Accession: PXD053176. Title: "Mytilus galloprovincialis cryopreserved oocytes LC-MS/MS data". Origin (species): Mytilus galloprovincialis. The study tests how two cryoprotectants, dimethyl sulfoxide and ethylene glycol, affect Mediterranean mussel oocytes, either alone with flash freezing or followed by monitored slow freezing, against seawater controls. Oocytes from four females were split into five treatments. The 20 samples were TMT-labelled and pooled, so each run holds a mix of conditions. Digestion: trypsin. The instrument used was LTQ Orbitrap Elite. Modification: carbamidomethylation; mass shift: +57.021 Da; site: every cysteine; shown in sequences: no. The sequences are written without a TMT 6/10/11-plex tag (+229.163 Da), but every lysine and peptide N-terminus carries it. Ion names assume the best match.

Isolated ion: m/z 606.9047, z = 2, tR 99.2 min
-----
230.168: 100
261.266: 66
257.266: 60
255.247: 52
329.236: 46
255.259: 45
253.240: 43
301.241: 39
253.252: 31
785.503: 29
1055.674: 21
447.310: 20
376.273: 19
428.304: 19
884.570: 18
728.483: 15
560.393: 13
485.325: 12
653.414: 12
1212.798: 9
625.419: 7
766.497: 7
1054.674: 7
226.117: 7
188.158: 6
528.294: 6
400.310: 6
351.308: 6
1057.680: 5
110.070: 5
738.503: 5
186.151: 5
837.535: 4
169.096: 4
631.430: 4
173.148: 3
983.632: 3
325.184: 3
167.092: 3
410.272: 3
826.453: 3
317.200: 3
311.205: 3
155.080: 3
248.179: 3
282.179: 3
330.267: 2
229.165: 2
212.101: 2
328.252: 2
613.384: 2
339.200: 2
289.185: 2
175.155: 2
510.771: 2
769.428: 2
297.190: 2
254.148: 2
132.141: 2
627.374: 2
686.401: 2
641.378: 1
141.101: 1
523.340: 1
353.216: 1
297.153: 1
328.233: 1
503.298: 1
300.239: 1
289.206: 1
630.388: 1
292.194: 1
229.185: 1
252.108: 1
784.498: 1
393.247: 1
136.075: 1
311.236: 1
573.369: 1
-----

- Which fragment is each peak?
    226.12 internal GPA
  230.17 cleaved tag
  254.15 internal VGP
  282.18 internal PAL
  301.24 a1
  325.18 internal VGPA
  329.24 b1
  339.20 internal GPAL
  353.22 internal PALA
  376.27 y1
  400.31 a2
  428.30 b2
  447.31 y2
  485.33 b3
  560.39 y3
  625.42 a5
  631.43 y4
  653.41 b5
  728.48 y5
  738.50 a6
  766.50 b6
  785.50 y6
  837.54 b7
  884.57 y7
  1212.80 parent

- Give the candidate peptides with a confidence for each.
  VVGPALAK 99%

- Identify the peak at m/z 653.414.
  m/z: 653.414 | Ion: b5 | Description: the first 5 residues (VVGPA), charge 1+

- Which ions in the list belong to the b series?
  b1, b2, b3, b5, b6 and b7.